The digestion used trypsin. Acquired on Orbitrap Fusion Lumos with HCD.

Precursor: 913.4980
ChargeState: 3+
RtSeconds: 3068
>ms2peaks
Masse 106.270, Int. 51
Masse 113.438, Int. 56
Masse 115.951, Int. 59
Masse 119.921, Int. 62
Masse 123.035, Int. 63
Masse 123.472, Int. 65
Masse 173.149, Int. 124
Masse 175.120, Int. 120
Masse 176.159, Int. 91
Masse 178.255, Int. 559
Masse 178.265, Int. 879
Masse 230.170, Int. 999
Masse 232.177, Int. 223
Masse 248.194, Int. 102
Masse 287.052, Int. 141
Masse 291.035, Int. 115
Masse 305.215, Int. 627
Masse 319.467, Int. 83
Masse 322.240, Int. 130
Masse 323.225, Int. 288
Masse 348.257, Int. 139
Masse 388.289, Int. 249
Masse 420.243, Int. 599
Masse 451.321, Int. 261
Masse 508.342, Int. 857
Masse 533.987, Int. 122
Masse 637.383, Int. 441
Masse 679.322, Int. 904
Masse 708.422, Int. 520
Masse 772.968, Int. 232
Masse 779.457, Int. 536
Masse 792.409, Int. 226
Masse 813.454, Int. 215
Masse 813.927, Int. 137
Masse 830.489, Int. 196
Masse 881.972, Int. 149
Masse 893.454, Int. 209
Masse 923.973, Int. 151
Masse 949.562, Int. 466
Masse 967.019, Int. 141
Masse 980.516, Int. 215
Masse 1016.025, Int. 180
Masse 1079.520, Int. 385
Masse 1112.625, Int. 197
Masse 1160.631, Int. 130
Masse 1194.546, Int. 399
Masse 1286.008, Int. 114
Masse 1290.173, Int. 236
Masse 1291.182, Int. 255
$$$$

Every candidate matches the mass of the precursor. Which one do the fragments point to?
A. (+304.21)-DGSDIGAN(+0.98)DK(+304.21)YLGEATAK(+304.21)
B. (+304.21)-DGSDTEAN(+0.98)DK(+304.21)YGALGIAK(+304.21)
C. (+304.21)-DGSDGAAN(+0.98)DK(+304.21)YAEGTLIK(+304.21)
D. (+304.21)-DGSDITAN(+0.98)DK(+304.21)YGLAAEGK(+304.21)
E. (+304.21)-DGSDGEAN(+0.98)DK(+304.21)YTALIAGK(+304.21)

The answer is D. Compare the matched b and y ions: 4 for A, 3 for B, 3 for C, 19 for D and 4 for E.

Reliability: confident, 98%
Explained peaks: 305.215 (whole tag), 420.243 (b1), 451.321 (y1), 508.342 (y2), 637.383 (y3), 679.322 (b4), 708.422 (y4), 772.968 (y9^2), 779.457 (y5), 792.409 (b5), 813.927 (b10^2), 830.489 (y10^2), 893.454 (b6), 923.973 (b12^2), 949.562 (y7), 980.516 (b13^2), 1016.025 (b14^2), 1079.520 (b8), 1112.625 (y8), 1194.546 (b9)